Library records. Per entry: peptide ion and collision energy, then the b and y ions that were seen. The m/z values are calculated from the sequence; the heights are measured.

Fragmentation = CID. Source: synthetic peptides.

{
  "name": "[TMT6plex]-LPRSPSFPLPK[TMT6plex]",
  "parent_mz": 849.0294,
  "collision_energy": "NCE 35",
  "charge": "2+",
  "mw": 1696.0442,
  "mz_array": [343.254, 376.276, 415.771, 473.328, 507.813, 556.327, 586.413, 596.408, 612.869, 661.395, 677.906, 683.440, 830.534, 867.525, 917.566, 1014.619, 1101.651, 1111.646, 1224.730, 1321.783, 1354.804],
  "intensity_array": [15, 14, 1, 100, 3, 7, 5, 10, 6, 6, 34, 33, 16, 3, 3, 33, 9, 3, 55, 4, 29],
  "assignment": ["b1", "y1", "y5++", "y2", "y7++", "b8++", "y3", "b3", "b9++", "b10++", "y10++", "b4", "y5", "b6", "y6", "y7", "y8", "b8", "b9", "b10", "y10"]
}

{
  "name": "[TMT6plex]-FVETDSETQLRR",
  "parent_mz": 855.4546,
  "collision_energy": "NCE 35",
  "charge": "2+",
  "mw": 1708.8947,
  "mz_array": [377.239, 444.304, 445.246, 476.307, 553.283, 572.363, 605.350, 667.339, 673.410, 706.397, 768.399, 802.453, 821.424, 889.485, 908.456, 1004.512, 1037.499, 1105.560, 1138.547, 1266.605, 1333.671, 1379.689, 1535.790],
  "intensity_array": [8, 1, 2, 7, 1, 1, 16, 3, 9, 5, 29, 5, 100, 51, 2, 3, 12, 6, 2, 3, 2, 3, 27],
  "assignment": ["b1", "y3", "y7++", "b2", "y9++", "y4", "b3", "y11++", "y5", "b4", "b11++", "y6", "b5", "y7", "b6", "y8", "b7", "y9", "b8", "b9", "y11", "b10", "b11"]
}

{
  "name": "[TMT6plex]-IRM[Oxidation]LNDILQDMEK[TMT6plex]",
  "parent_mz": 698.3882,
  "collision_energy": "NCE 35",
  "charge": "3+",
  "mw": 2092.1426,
  "mz_array": [376.276, 494.776, 505.318, 551.318, 607.860, 636.359, 667.845, 671.889, 729.403, 751.386, 794.923, 859.444, 875.955, 879.444, 992.528, 1105.612],
  "intensity_array": [44, 67, 33, 22, 44, 67, 22, 100, 89, 44, 22, 33, 22, 33, 22, 33],
  "assignment": ["y1", "b6++", "y2", "b7++", "b8++", "y3", "y9++", "b9++", "b10++", "y4", "b11++", "b12++", "y12++", "y5", "y6", "y7"]
}

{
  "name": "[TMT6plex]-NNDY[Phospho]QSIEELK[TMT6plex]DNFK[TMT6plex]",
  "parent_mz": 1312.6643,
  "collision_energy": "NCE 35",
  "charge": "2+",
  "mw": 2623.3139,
  "mz_array": [376.276, 458.256, 523.344, 573.283, 637.387, 676.403, 740.924, 752.414, 797.466, 816.313, 840.982, 905.012, 936.961, 944.371, 994.474, 1026.526, 1031.403, 1051.496, 1084.040, 1109.672, 1125.030, 1144.487, 1222.756, 1273.530, 1351.799, 1402.573, 1480.841, 1515.657, 1593.925, 1680.957, 1809.016, 1872.914, 1987.941],
  "intensity_array": [10, 5, 8, 79, 100, 1, 21, 41, 4, 10, 6, 12, 18, 24, 25, 77, 29, 23, 29, 47, 29, 13, 68, 61, 31, 32, 41, 22, 14, 19, 9, 33, 64],
  "assignment": ["y1", "b2", "y2", "b3", "y3", "y7++", "y8++", "y4", "y9++", "b4", "y10++", "y11++", "b11++", "b5", "b12++", "y12++", "b6", "b13++", "y13++", "y5", "b14++", "b7", "y6", "b8", "y7", "b9", "y8", "b10", "y9", "y10", "y11", "b11", "b12"]
}

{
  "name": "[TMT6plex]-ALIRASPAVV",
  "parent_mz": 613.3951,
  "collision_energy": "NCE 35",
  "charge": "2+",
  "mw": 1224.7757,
  "mz_array": [217.155, 377.760, 385.245, 406.753, 414.291, 421.276, 469.803, 505.321, 527.375, 554.856, 683.477, 699.415, 754.514, 812.499, 841.546, 1009.636, 1108.704],
  "intensity_array": [2, 2, 3, 5, 6, 11, 1, 67, 5, 100, 3, 3, 2, 6, 8, 14, 2],
  "assignment": ["y2", "b5++", "y4", "y8++", "b2", "b6++", "b7++", "b8++", "b3", "b9++", "b4", "y7", "b5", "y8", "b6", "b8", "b9"]
}

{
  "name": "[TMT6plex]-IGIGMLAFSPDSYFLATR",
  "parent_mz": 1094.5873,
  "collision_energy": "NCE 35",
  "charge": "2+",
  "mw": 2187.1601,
  "mz_array": [343.254, 347.204, 400.276, 460.288, 513.360, 570.381, 607.356, 652.320, 701.422, 770.420, 814.506, 838.411, 857.452, 885.543, 972.479, 1032.611, 1069.531, 1119.643, 1156.563, 1303.632, 1331.723, 1374.669, 1418.755, 1487.753, 1581.818, 1618.793, 1675.815, 1728.887, 1788.899, 1841.971, 1845.920, 1913.008],
  "intensity_array": [6, 3, 15, 3, 15, 16, 3, 2, 29, 2, 43, 2, 100, 42, 4, 52, 41, 38, 43, 45, 66, 41, 4, 24, 7, 7, 29, 4, 5, 2, 31, 2],
  "assignment": ["b1", "y3", "b2", "y4", "b3", "b4", "y5", "y11++", "b5", "y6", "b6", "y15++", "y7", "b7", "y8", "b8", "y9", "b9", "y10", "y11", "b11", "y12", "b12", "y13", "b13", "y14", "y15", "b14", "y16", "b15", "y17", "b16"]
}

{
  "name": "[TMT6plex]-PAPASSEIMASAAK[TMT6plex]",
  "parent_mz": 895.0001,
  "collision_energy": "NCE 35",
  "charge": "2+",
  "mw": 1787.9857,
  "mz_array": [376.276, 398.260, 447.313, 495.313, 518.350, 525.297, 566.350, 568.813, 605.382, 612.329, 653.382, 676.419, 696.374, 731.892, 740.414, 807.460, 869.457, 920.544, 982.541, 1049.586, 1113.581, 1136.618, 1184.618, 1223.650, 1271.650, 1294.687, 1342.687, 1391.740, 1413.724, 1462.777],
  "intensity_array": [53, 45, 47, 4, 16, 2, 10, 4, 22, 2, 12, 39, 2, 6, 14, 49, 33, 22, 24, 10, 18, 20, 20, 14, 14, 6, 6, 100, 31, 8],
  "assignment": ["y1", "b2", "y2", "b3", "y3", "y8++", "b4", "y9++", "y4", "y10++", "b5", "y5", "y12++", "y13++", "b6", "y6", "b7", "y7", "b8", "y8", "b9", "y9", "b10", "y10", "b11", "y11", "b12", "y12", "b13", "y13"]
}

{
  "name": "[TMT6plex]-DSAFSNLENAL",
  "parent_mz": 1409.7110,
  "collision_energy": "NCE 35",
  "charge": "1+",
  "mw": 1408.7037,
  "mz_array": [432.229, 503.266, 650.335, 737.367, 851.410, 964.494, 1065.521, 1093.536, 1207.579, 1278.616],
  "intensity_array": [6, 15, 29, 20, 58, 55, 11, 80, 88, 100],
  "assignment": ["b2", "b3", "b4", "b5", "b6", "b7", "y10", "b8", "b9", "b10"]
}

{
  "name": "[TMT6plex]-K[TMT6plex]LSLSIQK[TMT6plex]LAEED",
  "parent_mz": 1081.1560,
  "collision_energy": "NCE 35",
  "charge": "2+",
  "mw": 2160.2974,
  "mz_array": [587.428, 700.512, 787.544, 793.534, 850.076, 885.595, 900.628, 933.509, 950.116, 987.660, 1014.637, 1061.568, 1100.744, 1174.652, 1228.803, 1261.684, 1374.768, 1461.800, 1574.884, 1586.061],
  "intensity_array": [20, 10, 8, 44, 60, 35, 13, 11, 93, 12, 100, 5, 6, 5, 12, 10, 5, 12, 11, 1],
  "assignment": ["b1", "b2", "b3", "b8++", "b9++", "b10++", "b4", "y6", "b11++", "b5", "b12++", "y7", "b6", "y8", "b7", "y9", "y10", "y11", "y12", "b8"]
}